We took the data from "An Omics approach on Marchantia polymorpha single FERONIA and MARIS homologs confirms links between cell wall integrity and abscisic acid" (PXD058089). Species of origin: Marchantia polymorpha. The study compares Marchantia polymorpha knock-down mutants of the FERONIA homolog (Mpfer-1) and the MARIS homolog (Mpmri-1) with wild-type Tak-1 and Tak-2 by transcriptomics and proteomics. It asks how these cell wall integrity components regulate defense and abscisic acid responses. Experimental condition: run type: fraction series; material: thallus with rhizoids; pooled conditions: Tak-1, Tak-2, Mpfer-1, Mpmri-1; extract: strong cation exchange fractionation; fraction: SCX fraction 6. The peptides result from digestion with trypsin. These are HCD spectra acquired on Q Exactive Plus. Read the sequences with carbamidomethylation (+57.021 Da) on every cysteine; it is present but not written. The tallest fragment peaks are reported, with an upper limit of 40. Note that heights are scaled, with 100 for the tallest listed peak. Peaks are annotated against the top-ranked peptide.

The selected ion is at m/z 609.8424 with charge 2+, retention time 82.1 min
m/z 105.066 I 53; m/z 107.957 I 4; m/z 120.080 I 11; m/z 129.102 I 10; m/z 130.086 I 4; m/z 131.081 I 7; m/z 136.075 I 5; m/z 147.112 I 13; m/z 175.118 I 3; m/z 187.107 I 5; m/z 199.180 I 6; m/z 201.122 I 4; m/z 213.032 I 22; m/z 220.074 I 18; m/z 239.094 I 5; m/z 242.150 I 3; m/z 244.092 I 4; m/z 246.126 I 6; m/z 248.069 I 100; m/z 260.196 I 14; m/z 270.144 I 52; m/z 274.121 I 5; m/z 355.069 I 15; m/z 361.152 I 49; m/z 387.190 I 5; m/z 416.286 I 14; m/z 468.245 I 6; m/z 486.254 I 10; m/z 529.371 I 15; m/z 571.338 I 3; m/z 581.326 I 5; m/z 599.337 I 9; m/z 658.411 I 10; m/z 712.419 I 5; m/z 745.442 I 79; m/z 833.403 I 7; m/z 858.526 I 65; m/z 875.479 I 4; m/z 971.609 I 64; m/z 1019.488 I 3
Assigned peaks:
- y1-H2O, 129.102
- y1-NH3, 130.086
- y1, 147.112
- int. IS, 201.122
- a2, 220.074
- int. CL-CO, 246.126
- b2, 248.069
- y2, 260.196
- int. CL, 274.121
- b3, 361.152
- y4, 416.286
- y5, 529.371
- y6, 658.411
- y7, 745.442
- y8, 858.526
- y9, 971.609
Candidate peptides:
- SCLISELGVIK (very high, 99%)
Modifications: only the fixed ones | Error: +1.1 ppm | Intensity explained: 65% | Precursor neutral mass: 1217.670 Da | Stretches of unproven order: S1-C2, G8-V9